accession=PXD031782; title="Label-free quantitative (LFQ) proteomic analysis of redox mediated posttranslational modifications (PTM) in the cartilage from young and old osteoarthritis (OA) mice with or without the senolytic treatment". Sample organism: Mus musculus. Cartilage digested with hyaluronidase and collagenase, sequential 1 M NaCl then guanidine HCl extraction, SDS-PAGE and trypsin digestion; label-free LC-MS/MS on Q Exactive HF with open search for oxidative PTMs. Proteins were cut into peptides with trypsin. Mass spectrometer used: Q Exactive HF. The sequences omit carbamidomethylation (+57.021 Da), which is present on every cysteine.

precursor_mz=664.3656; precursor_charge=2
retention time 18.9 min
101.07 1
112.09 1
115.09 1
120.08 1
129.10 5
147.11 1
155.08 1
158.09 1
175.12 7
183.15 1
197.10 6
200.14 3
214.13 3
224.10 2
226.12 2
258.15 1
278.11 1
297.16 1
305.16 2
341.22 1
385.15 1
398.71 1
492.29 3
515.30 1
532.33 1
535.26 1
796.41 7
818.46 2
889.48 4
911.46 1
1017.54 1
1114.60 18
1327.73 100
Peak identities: 175.12 y1 +R; 532.33 y4 +PIF; 818.46 y7 +SAQ; 889.48 y8 +A; 1017.54 y9 +Q; 1114.60 y10 +P; 214.13 b2 +GR; 796.41 b8; 398.71 b8 2+; 158.09 y1-NH3; 305.16 y2-NH3; 515.30 y4-NH3; 197.10 b2-NH3; 1327.73 prec; 297.16 int(PQA); 101.07 immonium Q; 112.09 immonium R-NH3; 120.08 immonium F
Plausible peptides: {"GRPQASAQPIFR": "high"}
Monoisotopic mass: 1326.7157 Da; Mass error: +0.7 ppm; Explained intensity: 85%; Species: Mus musculus